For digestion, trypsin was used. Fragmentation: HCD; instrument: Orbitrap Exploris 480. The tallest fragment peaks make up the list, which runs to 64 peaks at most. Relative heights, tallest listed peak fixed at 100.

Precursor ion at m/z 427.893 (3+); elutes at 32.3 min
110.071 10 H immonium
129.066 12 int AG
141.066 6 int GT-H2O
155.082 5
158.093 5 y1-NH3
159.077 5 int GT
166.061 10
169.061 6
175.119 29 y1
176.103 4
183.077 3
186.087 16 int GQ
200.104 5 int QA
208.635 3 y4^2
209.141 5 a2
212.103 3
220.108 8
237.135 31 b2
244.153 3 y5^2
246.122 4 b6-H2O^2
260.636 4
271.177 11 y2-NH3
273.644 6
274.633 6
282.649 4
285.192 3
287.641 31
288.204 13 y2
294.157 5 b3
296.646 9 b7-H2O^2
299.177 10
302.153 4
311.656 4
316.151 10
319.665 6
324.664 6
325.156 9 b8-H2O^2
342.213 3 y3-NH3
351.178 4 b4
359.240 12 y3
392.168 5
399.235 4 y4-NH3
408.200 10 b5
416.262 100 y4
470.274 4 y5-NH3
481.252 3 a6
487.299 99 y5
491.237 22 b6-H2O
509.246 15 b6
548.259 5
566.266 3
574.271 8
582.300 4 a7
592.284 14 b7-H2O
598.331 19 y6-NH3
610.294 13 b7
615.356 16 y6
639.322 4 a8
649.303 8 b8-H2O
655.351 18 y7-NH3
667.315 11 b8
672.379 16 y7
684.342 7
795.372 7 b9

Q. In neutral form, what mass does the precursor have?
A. Subtract 1.00728 from the m/z and multiply the result by 3: 1280.657 Da.

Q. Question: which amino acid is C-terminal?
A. Arginine, R.

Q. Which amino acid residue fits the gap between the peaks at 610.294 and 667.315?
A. gap=57.021; residue=glycine (G); residue mass=57.021

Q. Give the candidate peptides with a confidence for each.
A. VHGGGTTGQAGALR
How sure: 99%

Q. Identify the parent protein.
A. Small ribosomal subunit protein uS9 (rpsI, A0A857DEI6), residues 68 to 81.